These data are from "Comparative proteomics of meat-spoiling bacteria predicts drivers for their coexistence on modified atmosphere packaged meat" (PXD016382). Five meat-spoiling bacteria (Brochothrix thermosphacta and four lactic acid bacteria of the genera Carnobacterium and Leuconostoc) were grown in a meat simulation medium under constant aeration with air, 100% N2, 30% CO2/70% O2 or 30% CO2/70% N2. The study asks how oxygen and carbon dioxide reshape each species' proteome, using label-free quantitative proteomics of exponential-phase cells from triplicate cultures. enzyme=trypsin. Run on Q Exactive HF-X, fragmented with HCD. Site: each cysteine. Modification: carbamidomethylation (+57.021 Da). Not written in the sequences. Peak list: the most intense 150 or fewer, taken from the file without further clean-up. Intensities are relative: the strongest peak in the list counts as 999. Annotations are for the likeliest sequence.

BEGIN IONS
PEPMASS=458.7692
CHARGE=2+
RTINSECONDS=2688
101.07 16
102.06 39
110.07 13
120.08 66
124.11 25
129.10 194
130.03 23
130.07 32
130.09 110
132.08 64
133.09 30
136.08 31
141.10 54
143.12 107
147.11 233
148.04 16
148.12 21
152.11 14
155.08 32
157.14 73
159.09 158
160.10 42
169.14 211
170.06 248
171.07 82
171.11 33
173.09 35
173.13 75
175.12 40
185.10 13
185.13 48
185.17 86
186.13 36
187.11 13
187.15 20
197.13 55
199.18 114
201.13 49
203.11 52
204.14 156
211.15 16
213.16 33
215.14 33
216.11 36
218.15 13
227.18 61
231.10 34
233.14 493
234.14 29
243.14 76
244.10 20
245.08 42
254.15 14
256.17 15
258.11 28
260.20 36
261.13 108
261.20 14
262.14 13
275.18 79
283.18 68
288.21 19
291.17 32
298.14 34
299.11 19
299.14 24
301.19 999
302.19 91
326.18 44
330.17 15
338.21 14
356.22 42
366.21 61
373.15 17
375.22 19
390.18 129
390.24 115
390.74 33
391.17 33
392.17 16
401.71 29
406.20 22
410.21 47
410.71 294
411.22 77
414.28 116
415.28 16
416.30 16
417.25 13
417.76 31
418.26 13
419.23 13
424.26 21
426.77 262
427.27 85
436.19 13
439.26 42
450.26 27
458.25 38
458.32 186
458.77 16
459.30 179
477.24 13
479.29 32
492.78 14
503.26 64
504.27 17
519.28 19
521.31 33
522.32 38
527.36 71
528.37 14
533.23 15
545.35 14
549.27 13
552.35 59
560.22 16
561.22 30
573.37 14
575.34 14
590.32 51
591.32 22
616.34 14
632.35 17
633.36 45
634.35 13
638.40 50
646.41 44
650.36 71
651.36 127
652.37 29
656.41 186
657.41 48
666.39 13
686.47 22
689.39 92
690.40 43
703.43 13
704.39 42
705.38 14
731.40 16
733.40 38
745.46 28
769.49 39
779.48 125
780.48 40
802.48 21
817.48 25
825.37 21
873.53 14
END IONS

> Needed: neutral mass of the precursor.
From (m/z − 1.00728) × 2 we get 915.524 Da.

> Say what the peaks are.
y1	147.11
y2	204.14
y3	301.19
y4	414.28
y5	527.36
y6	656.41
y7	769.49
b2	261.13
b3	390.18
b4	503.26
b5	616.34
y1-H2O	129.10
y1-NH3	130.09
y2-H2O	186.13
y2-NH3	187.11
y3-H2O	283.18
y6-H2O	638.40
b2-CH4SO	197.13
b3-CH4SO	326.18
b4-CH4SO	439.26
b5-CH4SO	552.35
a2	233.14
parent-CH4SO^2+	426.77
parent-NH3^2+	450.26
parent^2+	458.77
IEL-H2O internal	338.21
IEL internal	356.22
imm E	102.06
y1 M+1	148.12
a2 M+1	234.14
y3 M+1	302.19
y4 M+1	415.28
parent-CH4SO^2+ M+1	427.27
b4 M+1	504.27
y5 M+1	528.37
y6 M+1	657.41

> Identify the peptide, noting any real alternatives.
M(ox)IELLPGK
Confidence: 99%
Other candidates: none close

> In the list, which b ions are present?
b2, b3, b4 and b5.